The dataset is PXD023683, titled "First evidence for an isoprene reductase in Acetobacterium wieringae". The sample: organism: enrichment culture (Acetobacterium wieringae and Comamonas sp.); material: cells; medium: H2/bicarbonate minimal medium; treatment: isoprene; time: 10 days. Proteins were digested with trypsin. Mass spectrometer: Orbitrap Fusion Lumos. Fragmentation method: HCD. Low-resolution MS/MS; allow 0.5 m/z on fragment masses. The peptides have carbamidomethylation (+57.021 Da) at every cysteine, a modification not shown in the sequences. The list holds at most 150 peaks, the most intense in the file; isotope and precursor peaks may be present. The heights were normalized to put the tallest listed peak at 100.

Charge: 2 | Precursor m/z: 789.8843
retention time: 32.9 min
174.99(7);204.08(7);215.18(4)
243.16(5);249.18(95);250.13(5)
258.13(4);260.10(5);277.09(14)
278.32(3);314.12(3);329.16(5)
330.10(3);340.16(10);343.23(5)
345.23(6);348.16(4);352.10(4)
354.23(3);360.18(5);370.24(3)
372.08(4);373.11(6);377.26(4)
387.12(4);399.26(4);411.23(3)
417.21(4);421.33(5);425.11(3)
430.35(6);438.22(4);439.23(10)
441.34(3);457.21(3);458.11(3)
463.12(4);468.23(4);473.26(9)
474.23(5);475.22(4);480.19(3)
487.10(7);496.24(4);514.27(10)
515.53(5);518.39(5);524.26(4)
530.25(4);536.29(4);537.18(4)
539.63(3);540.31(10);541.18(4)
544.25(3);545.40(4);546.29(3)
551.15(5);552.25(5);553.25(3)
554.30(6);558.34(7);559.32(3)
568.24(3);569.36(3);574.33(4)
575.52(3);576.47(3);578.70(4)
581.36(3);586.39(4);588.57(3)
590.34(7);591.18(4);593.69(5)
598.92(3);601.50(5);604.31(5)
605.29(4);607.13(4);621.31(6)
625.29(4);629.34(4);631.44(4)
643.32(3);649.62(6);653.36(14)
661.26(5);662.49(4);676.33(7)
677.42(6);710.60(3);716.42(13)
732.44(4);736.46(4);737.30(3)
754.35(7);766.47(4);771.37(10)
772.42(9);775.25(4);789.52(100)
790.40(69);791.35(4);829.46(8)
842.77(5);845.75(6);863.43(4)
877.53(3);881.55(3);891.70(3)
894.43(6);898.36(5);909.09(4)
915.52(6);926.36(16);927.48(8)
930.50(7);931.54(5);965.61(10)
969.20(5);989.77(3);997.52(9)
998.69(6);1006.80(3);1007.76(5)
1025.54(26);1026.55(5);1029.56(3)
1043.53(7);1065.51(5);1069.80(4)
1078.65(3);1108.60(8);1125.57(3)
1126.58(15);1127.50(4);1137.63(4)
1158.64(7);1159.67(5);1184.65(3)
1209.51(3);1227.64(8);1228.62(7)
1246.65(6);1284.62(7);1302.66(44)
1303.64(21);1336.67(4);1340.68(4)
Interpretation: YIGSDLTISDHVTTG
Estimated confidence: high, 99%
Other possibilities: -
Modified residues: none | Monoisotopic mass: 1577.7573 Da | Precursor mass error: -2.1 ppm | Explained intensity: 29% | Backbone bonds with an ion: 9 of 14 | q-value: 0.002 | Observed mass: 1577.754 Da
Ions assigned: 249.18 [a2] | 1302.66 [y13] | 1025.54 [y10-18] | 1303.64 [y13 M+1] | 277.09 [b2] | 716.42 [y7] | 514.27 [y5] | 1227.64 [y12-18] | 829.46 [y8] | 1043.53 [y10] | 1158.64 [y11] | 1228.62 [y12-18 M+1] | 930.50 [y9] | 621.31 [a6] | 1159.67 [y11 M+1] | 421.33 [b4] | 1026.55 [y10-18 M+1] | 1065.51 [b10] | 732.44 [b7-18] | 536.29 [b5] | 631.44 [b6-18] | 377.26 [y4] | 863.43 [b8] | 629.34 [y6] | 1184.65 [b11-18]